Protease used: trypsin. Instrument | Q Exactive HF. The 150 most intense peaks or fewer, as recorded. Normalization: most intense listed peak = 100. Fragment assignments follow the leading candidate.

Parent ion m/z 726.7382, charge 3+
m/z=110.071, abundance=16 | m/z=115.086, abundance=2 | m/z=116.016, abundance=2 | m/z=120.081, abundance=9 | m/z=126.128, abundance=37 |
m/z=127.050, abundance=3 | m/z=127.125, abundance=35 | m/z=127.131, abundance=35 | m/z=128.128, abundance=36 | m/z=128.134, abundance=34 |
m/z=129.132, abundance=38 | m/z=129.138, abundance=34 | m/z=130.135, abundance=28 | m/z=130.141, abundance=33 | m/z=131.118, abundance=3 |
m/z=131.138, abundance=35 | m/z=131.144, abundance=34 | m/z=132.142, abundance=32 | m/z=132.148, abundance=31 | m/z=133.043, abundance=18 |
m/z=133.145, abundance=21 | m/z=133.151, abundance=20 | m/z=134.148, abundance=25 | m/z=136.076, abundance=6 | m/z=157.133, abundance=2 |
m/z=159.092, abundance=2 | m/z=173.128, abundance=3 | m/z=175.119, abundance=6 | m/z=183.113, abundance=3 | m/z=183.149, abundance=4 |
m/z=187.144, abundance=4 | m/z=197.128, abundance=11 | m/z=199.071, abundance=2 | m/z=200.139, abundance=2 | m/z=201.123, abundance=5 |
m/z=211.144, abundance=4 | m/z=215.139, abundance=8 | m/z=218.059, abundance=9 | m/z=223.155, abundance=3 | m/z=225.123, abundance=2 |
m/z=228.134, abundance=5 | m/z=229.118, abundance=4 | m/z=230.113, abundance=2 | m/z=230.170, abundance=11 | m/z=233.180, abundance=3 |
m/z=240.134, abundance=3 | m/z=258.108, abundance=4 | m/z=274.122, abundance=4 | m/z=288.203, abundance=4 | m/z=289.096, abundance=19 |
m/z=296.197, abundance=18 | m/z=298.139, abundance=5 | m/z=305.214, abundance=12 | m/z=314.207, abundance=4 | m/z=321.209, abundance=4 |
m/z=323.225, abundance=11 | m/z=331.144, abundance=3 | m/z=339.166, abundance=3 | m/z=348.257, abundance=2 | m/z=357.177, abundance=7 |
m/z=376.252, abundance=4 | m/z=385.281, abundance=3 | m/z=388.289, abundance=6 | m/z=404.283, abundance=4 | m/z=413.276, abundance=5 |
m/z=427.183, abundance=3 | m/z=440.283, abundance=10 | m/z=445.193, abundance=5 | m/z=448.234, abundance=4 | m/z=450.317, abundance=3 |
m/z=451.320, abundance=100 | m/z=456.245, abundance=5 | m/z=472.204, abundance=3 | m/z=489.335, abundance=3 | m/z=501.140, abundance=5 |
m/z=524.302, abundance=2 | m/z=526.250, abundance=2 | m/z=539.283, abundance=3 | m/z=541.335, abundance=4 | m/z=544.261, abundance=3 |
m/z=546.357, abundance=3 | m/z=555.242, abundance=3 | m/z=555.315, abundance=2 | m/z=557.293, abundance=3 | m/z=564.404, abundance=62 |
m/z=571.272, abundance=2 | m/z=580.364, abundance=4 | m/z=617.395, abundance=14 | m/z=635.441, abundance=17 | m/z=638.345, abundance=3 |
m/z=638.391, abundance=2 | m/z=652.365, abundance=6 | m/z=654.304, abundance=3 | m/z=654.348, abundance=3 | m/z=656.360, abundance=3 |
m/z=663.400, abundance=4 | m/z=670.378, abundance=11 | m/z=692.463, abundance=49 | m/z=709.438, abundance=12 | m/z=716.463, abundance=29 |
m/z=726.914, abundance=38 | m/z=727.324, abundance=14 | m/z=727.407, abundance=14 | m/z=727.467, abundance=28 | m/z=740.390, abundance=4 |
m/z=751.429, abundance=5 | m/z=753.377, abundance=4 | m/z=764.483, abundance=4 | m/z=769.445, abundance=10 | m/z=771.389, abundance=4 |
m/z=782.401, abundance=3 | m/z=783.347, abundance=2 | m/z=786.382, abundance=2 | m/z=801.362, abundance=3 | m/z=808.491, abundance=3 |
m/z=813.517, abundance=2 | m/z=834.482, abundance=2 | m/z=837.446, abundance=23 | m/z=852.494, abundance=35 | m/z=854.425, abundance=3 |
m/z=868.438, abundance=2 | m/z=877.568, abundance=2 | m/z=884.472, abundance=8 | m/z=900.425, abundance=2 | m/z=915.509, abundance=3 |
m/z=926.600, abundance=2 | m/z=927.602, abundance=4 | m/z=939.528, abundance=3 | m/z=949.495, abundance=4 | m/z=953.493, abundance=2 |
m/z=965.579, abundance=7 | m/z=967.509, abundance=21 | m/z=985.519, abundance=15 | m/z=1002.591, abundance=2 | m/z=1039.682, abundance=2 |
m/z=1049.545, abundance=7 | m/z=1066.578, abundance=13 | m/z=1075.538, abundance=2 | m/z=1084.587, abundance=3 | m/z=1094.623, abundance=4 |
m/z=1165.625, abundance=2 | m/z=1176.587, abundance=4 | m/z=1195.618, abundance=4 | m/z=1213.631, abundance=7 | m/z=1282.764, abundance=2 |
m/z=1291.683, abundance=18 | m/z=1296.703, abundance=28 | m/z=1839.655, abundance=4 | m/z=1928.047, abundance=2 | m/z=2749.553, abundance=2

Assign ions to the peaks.
| m/z | ion |
|---|---|
| 451.320 | y1 +K(+304.21) |
| 564.404 | y2 +L |
| 635.441 | y3 +A |
| 692.463 | y4 +G |
| 852.494 | y5 +C(+57.02) |
| 965.579 | y6 +I |
| 1094.623 | y7 +E |
| 215.139 | b2 +IT |
| 314.207 | b3 +V |
| 413.276 | b4 +V |
| 541.335 | b5 +Q |
| 670.378 | b6 +E |
| 769.445 | b7 +V |
| 884.472 | b8 +D |
| 985.519 | b9 +T |
| 1084.587 | b10 +V |
| 1213.631 | b11 +E |
| 197.128 | b2-H2O |
| 296.197 | b3-H2O |
| 524.302 | b5-NH3 |
| 652.365 | b6-H2O |
| 751.429 | b7-H2O |
| 967.509 | b9-H2O |
| 1066.578 | b10-H2O |
| 1195.618 | b11-H2O |
| 187.144 | a2 |
| 385.281 | a4 |
| 173.128 | internal-TV-CO |
| 183.113 | internal-TV-H2O |
| 200.139 | internal-VQ-CO |
| 201.123 | internal-TV |
| 218.059 | internal-C(+57.02)G |
| 228.134 | internal-VQ |
| 229.118 | internal-EV |
| 230.113 | internal-QE-CO |
| 258.108 | internal-QE |
| 274.122 | internal-IC(+57.02) |
| 289.096 | internal-C(+57.02)GA |
| 331.144 | internal-IC(+57.02)G |
| 339.166 | internal-VQE-H2O |
| 357.177 | internal-VQE |
| 445.193 | internal-EVDT |
| 456.245 | internal-VVQE |
| 472.204 | internal-QEVD |
| 133.043 | Imm-C(cam) |
| 305.214 | whole tag |
| 126.128 | tag reporter |
| 127.125 | tag reporter |
| 127.131 | tag reporter |
| 128.128 | tag reporter |
| 128.134 | tag reporter |
| 129.132 | tag reporter |
| 129.138 | tag reporter |
| 130.135 | tag reporter |
| 130.141 | tag reporter |
| 131.138 | tag reporter |
| 131.144 | tag reporter |
| 132.142 | tag reporter |
| 132.148 | tag reporter |
| 133.145 | tag reporter |
| 133.151 | tag reporter |
| 134.148 | tag reporter |

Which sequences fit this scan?
1. ITVVQEVDTVEIC(+57.02)GALK(+304.21): 99%

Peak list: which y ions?
y1, y2, y3, y4, y5, y6 and y7.

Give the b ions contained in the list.
b2, b3, b4, b5, b6, b7, b8, b9, b10 and b11.

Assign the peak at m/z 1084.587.
The ion b10 gives the peak at m/z 1084.587; it corresponds to the first 10 residues (ITVVQEVDTV), charge 1+.

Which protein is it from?
Glycerol-3-phosphate dehydrogenase [NAD(+)], cytoplasmic (Gpd1, O35077), residues 188 to 204.